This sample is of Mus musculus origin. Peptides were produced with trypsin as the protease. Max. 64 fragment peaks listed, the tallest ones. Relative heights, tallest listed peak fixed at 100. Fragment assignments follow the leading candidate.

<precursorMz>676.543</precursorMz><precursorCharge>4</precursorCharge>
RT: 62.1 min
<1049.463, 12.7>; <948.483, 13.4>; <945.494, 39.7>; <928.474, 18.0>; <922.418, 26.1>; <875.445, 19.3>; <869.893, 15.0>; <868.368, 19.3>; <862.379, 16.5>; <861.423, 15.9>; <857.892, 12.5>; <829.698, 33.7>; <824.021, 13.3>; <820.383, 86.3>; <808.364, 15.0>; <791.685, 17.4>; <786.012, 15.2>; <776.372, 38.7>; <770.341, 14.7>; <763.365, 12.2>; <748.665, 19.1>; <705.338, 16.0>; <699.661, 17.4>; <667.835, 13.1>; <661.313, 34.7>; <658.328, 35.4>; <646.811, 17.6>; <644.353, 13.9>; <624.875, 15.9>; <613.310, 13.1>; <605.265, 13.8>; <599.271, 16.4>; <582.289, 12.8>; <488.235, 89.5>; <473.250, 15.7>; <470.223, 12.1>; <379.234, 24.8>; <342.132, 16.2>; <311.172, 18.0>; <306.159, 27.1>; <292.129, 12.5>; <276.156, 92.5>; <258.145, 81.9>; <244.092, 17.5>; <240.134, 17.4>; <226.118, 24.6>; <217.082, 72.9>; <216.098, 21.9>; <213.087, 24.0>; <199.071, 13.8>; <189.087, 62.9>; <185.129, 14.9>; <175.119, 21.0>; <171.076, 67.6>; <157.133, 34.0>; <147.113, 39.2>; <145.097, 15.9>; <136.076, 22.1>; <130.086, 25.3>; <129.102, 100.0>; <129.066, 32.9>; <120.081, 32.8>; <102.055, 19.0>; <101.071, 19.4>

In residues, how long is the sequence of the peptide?
It has 23 residues.

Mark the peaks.
- 101.071: Imm-Q
- 102.055: Imm-E
- 120.081: Imm-F
- 129.102: y1-H2O
- 130.086: y1-NH3
- 147.113: y1
- 189.087: a2
- 199.071: b2-H2O
- 213.087: PD internal
- 216.098: TN internal
- 217.082: b2
- 226.118: QP internal
- 244.092: NE internal
- 258.145: y2-H2O
- 276.156: y2
- 342.132: PDE internal
- 470.223: y4-H2O
- 488.235: y4
- 582.289: y10^2
- 599.271: y5-NH3
- 646.811: y11^2
- 661.313: y17^3
- 699.661: y18^3
- 748.665: y19^3
- 763.365: y6
- 791.685: y20^3
- 820.383: y7
- 829.698: y21^3
- 869.893: y15^2
- 948.483: y8

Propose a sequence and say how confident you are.
TDNEM[Oxidation]DSRPSFDETNKGFQPDEK 0.99

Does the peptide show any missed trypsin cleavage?
Number missed: 1, directly after K16.

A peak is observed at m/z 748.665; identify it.
The peak at m/z 748.665 is the ion y19^3, which here means the last 19 residues (MDSRPSFDETNKGFQPDEK), charge 3+.

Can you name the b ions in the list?
b2.